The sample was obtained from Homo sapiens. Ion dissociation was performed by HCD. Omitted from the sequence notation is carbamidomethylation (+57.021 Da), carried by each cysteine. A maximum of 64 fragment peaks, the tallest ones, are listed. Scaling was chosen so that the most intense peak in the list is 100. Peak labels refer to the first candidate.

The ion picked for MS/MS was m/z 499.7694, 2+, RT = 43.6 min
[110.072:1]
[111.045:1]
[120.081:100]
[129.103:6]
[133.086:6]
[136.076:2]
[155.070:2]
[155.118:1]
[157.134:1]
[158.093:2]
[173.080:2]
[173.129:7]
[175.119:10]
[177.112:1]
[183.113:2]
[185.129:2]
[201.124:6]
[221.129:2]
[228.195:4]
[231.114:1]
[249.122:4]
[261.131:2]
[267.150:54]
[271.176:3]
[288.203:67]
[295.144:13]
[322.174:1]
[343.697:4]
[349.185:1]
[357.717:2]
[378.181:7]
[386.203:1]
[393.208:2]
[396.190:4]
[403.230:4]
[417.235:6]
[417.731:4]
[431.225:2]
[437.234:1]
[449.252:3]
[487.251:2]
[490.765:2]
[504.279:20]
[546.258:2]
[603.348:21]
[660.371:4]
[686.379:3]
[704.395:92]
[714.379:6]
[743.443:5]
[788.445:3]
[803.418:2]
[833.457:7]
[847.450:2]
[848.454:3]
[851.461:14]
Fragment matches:
y1 +R: 175.12
y2 +L: 288.20
y3 +D: 403.23
y4 +T: 504.28
y5 +V: 603.35
y6 +T: 704.40
y7 +F: 851.46
b2 +FF: 295.14
b3 +T: 396.19
y1-NH3: 158.09
y2-NH3: 271.18
y3-NH3: 386.20
y4-NH3: 487.25
y6-H2O: 686.38
y6-H2O++: 343.70
y7-H2O: 833.46
y7-H2O++: 417.24
b3-H2O: 378.18
a2: 267.15
prec-H2O++: 490.77
internal-TV-CO: 173.13
internal-TV-H2O: 183.11
internal-TV: 201.12
internal-FT-CO: 221.13
internal-FT-H2O: 231.11
internal-FT: 249.12
imm(F): 120.08
Leading candidate: FFTVTDLR
Confidence: 99%
Modifications: none; Formula: C47H71N11O13; Monoisotopic mass: 997.5233 Da; Mass error: +1.0 ppm; Explained intensity: 86%; Backbone bonds with an ion: 7 of 7